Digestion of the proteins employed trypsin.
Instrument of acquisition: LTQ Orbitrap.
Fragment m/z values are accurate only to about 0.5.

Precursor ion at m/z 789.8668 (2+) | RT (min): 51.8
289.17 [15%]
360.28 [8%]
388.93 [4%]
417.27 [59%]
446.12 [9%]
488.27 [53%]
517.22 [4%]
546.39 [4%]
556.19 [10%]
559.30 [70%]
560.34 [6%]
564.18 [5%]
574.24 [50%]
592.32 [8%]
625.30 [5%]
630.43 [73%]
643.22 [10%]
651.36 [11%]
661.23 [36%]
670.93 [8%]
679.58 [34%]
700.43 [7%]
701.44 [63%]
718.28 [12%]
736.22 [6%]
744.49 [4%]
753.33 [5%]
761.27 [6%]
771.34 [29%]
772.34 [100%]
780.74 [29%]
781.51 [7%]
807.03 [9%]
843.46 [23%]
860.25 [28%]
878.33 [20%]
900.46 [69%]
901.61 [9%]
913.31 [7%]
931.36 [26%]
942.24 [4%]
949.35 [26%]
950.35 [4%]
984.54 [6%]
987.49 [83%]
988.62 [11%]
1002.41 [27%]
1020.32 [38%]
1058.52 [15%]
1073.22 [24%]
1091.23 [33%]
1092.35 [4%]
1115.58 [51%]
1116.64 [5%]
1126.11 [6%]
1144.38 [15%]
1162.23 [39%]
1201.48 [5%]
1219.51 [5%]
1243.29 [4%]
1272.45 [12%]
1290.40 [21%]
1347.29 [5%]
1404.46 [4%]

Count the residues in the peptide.
It contains 20 residues.

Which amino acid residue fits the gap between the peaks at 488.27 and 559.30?
Difference 71.03, in line with alanine (A) (residue mass 71.04).

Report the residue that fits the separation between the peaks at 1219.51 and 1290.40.
The gap amounts to 70.89; the matching residue is alanine (A) at residue mass 71.04.

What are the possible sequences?
1. GYGGEGASGAAAAAAGAGGR (99%)

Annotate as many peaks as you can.
289.17 y3+; 360.28 y4+; 417.27 y5+; 488.27 y6+; 559.30 y7+; 630.43 y8+; 701.44 y9+; 772.34 y10+; 843.46 y11+; 900.46 y12+; 987.49 y13+; 1058.52 y14+; 1115.58 y15+; 761.27 y19++; 592.32 b7+; 736.22 b9+; 878.33 b11+; 949.35 b12+; 1020.32 b13+; 1091.23 b14+; 1219.51 b16+; 1290.40 b17+; 1404.46 b19+; 670.93 y18-H2O++; 446.12 b5-H2O+; 574.24 b7-H2O+; 661.23 b8-H2O+; 718.28 b9-H2O+; 860.25 b11-H2O+; 931.36 b12-H2O+; 1002.41 b13-H2O+; 1144.38 b15-H2O+; 1201.48 b16-H2O+; 1272.45 b17-H2O+; 564.18 a7+; 651.36 a8+ or y17++; 679.58 y18++ or b8+; 780.74 p-H2O++; 560.34 y7+ isotope; 901.61 y12+ isotope; 950.35 b12+ isotope; 988.62 y13+ isotope; 1092.35 b14+ isotope; 1116.64 y15+ isotope

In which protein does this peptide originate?
Major ampullate spidroin 3C variant 1 (MaSp3C1, A0A8X6USJ2), residues 586 to 605.